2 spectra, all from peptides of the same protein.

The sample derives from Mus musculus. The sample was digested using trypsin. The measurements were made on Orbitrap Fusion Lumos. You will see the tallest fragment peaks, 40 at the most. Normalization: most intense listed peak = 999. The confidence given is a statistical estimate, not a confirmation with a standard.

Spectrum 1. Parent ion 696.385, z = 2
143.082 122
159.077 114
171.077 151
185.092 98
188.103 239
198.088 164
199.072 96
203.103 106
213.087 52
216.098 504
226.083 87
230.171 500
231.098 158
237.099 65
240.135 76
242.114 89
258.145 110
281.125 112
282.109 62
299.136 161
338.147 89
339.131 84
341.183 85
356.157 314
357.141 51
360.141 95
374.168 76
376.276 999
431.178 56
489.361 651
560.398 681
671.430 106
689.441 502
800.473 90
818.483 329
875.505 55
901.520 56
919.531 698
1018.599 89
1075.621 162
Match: NTTGVTEEALK(+229.16)
Est. probability: 99%
Assignments: 159.077 is internal TG | 185.092 is internal TT-H2O | 188.103 is a2 | 198.088 is b2-H2O | 199.072 is b2-NH3 | 203.103 is internal TT | 213.087 is internal TE-H2O | 216.098 is b2 | 230.171 is tag ion | 231.098 is internal TE | 240.135 is internal TGV-H2O | 258.145 is internal TGV | 299.136 is b3-H2O | 356.157 is b4-H2O | 357.141 is b4-NH3 | 360.141 is internal TEE | 374.168 is b4 | 376.276 is y1 | 431.178 is internal TEEA | 489.361 is y2 | 560.398 is y3 | 671.430 is y4-H2O | 689.441 is y4 | 800.473 is y5-H2O | 818.483 is y5 | 901.520 is y6-H2O | 919.531 is y6 | 1018.599 is y7 | 1075.621 is y8

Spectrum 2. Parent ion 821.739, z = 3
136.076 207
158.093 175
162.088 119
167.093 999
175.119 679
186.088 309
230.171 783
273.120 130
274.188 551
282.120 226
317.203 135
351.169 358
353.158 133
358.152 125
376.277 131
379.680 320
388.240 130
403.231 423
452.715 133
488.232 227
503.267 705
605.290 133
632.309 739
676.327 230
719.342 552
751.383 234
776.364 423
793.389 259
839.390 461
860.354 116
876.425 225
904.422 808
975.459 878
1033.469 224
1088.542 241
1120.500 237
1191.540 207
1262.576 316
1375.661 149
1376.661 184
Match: (+229.16)-SADESGQALLAASH(+57.02)YASDEVR
Est. probability: 90%
Assignments: 136.076 is Imm-Y | 158.093 is y1-NH3 | 175.119 is y1 | 186.088 is internal GQ | 230.171 is tag ion | 273.120 is internal SGQ | 274.188 is y2 | 282.120 is internal SH(+57.02) | 317.203 is b1 | 353.158 is internal ASH(+57.02) | 358.152 is internal H(+57.02)Y | 388.240 is b2 | 403.231 is y3 | 503.267 is b3 | 605.290 is y5 | 632.309 is b4 | 676.327 is y6 | 719.342 is b5 | 776.364 is b6 | 839.390 is y7 | 876.425 is a7 | 904.422 is b7 | 975.459 is b8 | 1033.469 is y8 | 1088.542 is b9 | 1120.500 is y9 | 1191.540 is y10 | 1262.576 is y11 | 1375.661 is y12 | 1376.661 is y12 M+1

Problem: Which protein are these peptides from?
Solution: Spectrin alpha chain, non-erythrocytic 1 (Sptan1, P16546).